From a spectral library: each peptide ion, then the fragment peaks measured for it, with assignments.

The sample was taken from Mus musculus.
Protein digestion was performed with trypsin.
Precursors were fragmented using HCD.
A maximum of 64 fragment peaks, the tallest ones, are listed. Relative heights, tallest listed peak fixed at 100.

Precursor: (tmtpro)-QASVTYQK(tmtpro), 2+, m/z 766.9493
152.42; 4
152.53; 3
152.86; 3
152.98; 3
153.09; 4
153.20; 3
230.17; 29
233.18; 10
248.19; 3
305.21; 17 "whole tag"
376.25; 3
388.29; 6
405.28; 10 "a(1)"
433.27; 51 "b(1)"
451.32; 42 "y(1)"
476.32; 6 "a(2)"
504.31; 30 "b(2)"
532.34; 3
562.35; 6 "y(2)-NH3"
573.33; 5 "b(3)-H2O"
576.39; 3
579.38; 30 "y(2)"
591.34; 35 "b(3)"
603.38; 7
604.38; 15
614.85; 3
662.42; 11 "a(4)"
672.40; 11 "b(4)-H2O"
690.41; 43 "b(4)"
739.45; 11
742.44; 43 "y(3)"
744.94; 6
747.43; 4
757.95; 19 "precursor-H2O++"
758.44; 26 "precursor-NH3++"
773.45; 9 "b(5)-H2O"
791.46; 43 "b(5)"
843.49; 64 "y(4)"
926.53; 7 "a(6)"
936.51; 17 "b(6)-H2O"
942.56; 19 "y(5)"
954.52; 25 "b(6)"
971.55; 7
1029.59; 34 "y(6)"
1054.58; 5 "a(7)"
1082.58; 36 "b(7)"
1100.63; 47 "y(7)"
1211.66; 3
1220.65; 3
1228.69; 14
1299.73; 3
1300.72; 11
1303.73; 24
1353.75; 7
1354.74; 9
1357.76; 4
1358.75; 7
1360.76; 9
1370.77; 50
1371.76; 100
1375.77; 83
1376.77; 85
1377.78; 99
1406.78; 4
Probability: 99%

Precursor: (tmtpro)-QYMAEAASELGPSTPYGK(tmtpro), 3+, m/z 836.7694
136.08; 5 "Y immonium"
155.08; 4 "internal-GP"
167.08; 7
199.07; 4
201.09; 9 "internal-AE"
212.10; 4
224.10; 6
230.17; 5
233.13; 8 "internal-PY-CO"
261.12; 3 "internal-PY"
268.13; 9
272.12; 4 "internal-AEA"
285.16; 5
305.21; 5 "whole tag"
307.14; 5
325.15; 6
341.15; 3
364.19; 6
384.73; 11 "y(4)++"
399.71; 12
433.27; 10 "b(1)"
435.26; 4 "y(5)++"
451.32; 19 "y(1)"
451.72; 5
464.23; 19
499.75; 20
508.34; 31 "y(2)"
527.30; 7 "y(7)++"
535.27; 9
569.78; 4
570.28; 4
596.34; 15 "b(2)"
621.43; 7
655.31; 4
671.40; 17 "y(3)"
697.46; 3
727.38; 26 "b(3)"
750.47; 5
765.38; 5
767.45; 4
768.46; 100 "y(4)"
778.36; 7
798.41; 24 "b(4)"
869.51; 7 "y(5)"
902.43; 4
913.53; 12
920.52; 5
927.46; 31 "b(5)"
956.54; 4 "y(6)"
998.49; 20 "b(6)"
1012.60; 4
1053.59; 22 "y(7)"
1069.53; 21 "b(7)"
1110.61; 18 "y(8)"
1138.55; 6 "b(8)-H2O"
1140.66; 4
1156.56; 8 "b(8)"
1219.16; 4
1241.70; 3
1267.60; 7 "b(9)-H2O"
1285.61; 15 "b(9)"
1398.69; 12 "b(10)"
1455.71; 13 "b(11)"
1512.83; 6
Probability: 99%